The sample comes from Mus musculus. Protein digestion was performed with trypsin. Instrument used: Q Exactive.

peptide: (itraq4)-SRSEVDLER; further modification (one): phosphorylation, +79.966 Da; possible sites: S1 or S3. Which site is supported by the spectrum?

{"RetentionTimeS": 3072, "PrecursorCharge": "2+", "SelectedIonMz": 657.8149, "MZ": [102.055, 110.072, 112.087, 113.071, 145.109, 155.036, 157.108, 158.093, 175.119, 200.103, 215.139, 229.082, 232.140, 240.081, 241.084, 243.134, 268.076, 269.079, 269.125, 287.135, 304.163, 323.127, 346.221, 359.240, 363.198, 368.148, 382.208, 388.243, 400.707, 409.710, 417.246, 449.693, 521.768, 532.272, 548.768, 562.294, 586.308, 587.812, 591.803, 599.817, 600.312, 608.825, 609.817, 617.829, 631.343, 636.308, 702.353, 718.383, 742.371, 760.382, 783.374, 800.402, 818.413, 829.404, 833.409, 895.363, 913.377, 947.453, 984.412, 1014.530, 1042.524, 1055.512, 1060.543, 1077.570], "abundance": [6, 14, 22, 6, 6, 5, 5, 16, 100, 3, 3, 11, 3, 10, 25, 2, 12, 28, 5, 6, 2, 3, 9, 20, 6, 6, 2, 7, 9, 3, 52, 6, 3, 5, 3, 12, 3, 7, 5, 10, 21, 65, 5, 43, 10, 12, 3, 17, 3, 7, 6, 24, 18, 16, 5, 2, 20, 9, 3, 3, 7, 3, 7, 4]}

The site of modification is S3; the peptide is (itraq4)-SRS(ph)EVDLER. The fragment evidence, b1 at 232.140 and b2 at 388.243, agrees with S3 but not with S1.

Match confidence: very high
Fragment annotation:
175.12 → y1
304.16 → y2
417.25 → y3
532.27 → y4
631.34 → y5
760.38 → y6
232.14 → b1
388.24 → b2
449.69 → b6++
157.11 → y1-H2O
158.09 → y1-NH3
287.14 → y2-NH3
742.37 → y6-H2O
829.40 → y7-H3PO4
586.31 → b4-H3PO4
800.40 → b6-H3PO4
400.71 → b6-H3PO4++
1042.52 → b8-H3PO4
521.77 → b8-H3PO4++
608.83 → precursor-H3PO4++
215.14 → internal-LE-CO
243.13 → internal-LE
102.06 → Imm-E
112.09 → Imm-R-NH3
145.11 → intact tag